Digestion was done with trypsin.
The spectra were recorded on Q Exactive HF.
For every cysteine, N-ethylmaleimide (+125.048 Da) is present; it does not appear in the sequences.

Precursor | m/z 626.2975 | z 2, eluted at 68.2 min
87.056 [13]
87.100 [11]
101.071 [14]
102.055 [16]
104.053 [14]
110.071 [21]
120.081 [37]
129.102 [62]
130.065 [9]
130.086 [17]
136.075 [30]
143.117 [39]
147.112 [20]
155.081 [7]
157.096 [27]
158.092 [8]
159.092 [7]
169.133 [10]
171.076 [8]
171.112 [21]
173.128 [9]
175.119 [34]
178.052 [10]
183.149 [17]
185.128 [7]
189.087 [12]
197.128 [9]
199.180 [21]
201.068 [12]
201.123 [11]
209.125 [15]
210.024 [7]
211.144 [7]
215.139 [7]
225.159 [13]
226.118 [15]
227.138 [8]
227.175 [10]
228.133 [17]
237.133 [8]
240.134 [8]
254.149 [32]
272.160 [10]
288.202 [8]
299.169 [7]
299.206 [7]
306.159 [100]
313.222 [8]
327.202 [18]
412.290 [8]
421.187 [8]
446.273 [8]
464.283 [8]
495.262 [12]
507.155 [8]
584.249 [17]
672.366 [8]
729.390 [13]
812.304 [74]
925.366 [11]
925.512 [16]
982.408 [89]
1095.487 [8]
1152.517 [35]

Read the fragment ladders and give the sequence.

Precursor at m/z 626.2975 and 2+, hence neutral mass 1250.580 Da.

y series, read from the C-terminus, beginning at water plus a proton (19.018):
y1 175.119: +156.101 = R
y2 306.159: +131.040 = M
y3 421.187: +115.028 = D
y4 584.249: +163.062 = Y
y5 812.304: +228.055 = C(+125.05)
y7 982.408: +170.104 = a mass that would fit A + V, or G + L/I
y8 1095.487: +113.079 = L/I
y9 1152.517: +57.030 = G
Last y -> MH+ (whole peptide): 99.07 = V

b ladder as read from the N-terminus, with a proton (1.007) as the base:
b ion 157.096: +156.089 = a mass that would fit R, or G + V
b ion 327.202: +170.106 = a mass that would fit A + V, or G + L/I

Between the cleavages of b 327.202 and y 982.408, by the precursor mass: 57.01 = G
Between the cleavages of b 327.202 and y 812.304, by the precursor mass: 113.09 = L/I

The peptide in the match is VGLGICYDMR, at 1250.579 Da by calculation. The ladders do not distinguish L from I.

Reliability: high, 99%
Identified fragments:
104.053: immonium M
129.102: a2
136.075: immonium Y
143.117: internal-GL-CO
157.096: b2
158.092: y1-NH3
171.112: internal-GL
175.119: y1
228.133: internal-GLG
299.206: a4
306.159: y2
327.202: b4
421.187: y3
507.155: internal-CYD
584.249: y4
812.304: y5
982.408: y7
1095.487: y8
1152.517: y9